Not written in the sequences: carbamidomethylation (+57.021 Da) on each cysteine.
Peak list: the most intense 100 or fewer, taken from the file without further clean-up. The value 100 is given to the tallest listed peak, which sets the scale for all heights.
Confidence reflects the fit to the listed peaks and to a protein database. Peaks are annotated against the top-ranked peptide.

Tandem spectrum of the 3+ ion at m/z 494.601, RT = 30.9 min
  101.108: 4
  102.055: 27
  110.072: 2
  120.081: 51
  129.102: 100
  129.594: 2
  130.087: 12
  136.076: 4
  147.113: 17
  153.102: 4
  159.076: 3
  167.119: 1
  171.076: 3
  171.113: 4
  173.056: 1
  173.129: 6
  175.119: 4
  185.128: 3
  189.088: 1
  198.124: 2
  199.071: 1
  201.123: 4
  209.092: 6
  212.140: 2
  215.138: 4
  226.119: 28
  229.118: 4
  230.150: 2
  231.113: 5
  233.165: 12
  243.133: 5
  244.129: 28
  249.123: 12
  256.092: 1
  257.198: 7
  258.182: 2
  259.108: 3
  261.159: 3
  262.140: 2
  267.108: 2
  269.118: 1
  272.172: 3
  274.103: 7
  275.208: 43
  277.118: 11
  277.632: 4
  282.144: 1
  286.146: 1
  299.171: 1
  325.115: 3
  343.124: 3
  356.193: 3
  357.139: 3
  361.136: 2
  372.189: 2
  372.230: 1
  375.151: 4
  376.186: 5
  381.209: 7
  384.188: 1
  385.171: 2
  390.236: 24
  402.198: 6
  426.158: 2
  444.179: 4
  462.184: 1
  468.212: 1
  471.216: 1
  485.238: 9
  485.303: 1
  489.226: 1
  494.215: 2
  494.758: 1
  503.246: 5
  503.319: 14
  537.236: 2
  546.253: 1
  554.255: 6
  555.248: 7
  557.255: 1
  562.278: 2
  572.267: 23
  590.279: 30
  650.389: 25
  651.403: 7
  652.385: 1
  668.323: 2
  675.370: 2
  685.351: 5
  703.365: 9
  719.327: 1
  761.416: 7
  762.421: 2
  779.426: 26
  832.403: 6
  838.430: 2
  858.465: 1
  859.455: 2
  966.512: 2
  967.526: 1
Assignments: 147.113: y1 +K | 275.208: y2 +K | 390.236: y3 +D | 503.319: y4 +I | 650.389: y5 +F | 779.426: y6 +E | 230.150: b2 +KT | 402.198: b4 +GD | 503.246: b5 +T | 590.279: b6 +S | 703.365: b7 +I | 832.403: b8 +E | 129.102: y1-18 | 130.087: y1-17 | 257.198: y2-18 | 258.182: y2-17 | 129.594: y2-17^2+ | 485.303: y4-18 | 761.416: y6-18 | 381.209: y6-18^2+ | 212.140: b2-18 | 384.188: b4-18 | 385.171: b4-17 | 485.238: b5-18 | 572.267: b6-18 | 685.351: b7-18 | 101.108: a1 | 675.370: a7 | 159.076: int(TG) | 171.076: int(TS-18) | 173.056: int(GD) | 173.129: int(SI-28) | 189.088: int(TS) | 201.123: int(SI) | 215.138: int(IE-28) | 229.118: int(ID) | 233.165: int(FI-28) | 243.133: int(IE) | 244.129: int(DK) | 249.123: int(EF-28) | 256.092: int(TGD-18) | 259.108: int(EF-18) | 261.159: int(FI) | 274.103: int(TGD) | 277.118: int(EF) | 361.136: int(GDTS) | 375.151: int(TGDT) | 376.186: int(FID) | 102.055: E immonium | 120.081: F immonium | 762.421: y6-18 isotope
Proposed peptides:
* KTGDTSIEFIDKK - 99%
Mods: none; Calculated monoisotopic mass: 1480.7773 Da; Matched intensity: 80%; Bond coverage: 10 of 12; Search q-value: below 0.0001; Order taken from the database: K1-T2, G3-D4

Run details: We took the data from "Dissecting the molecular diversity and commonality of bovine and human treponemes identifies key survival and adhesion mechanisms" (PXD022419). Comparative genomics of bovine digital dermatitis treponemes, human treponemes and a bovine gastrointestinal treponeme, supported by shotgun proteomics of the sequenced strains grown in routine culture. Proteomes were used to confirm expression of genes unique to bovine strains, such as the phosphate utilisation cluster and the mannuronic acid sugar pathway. Recorded for this sample: material: cell pellet. The protein sample was treated with trypsin for digestion. Spectra were acquired on Q Exactive.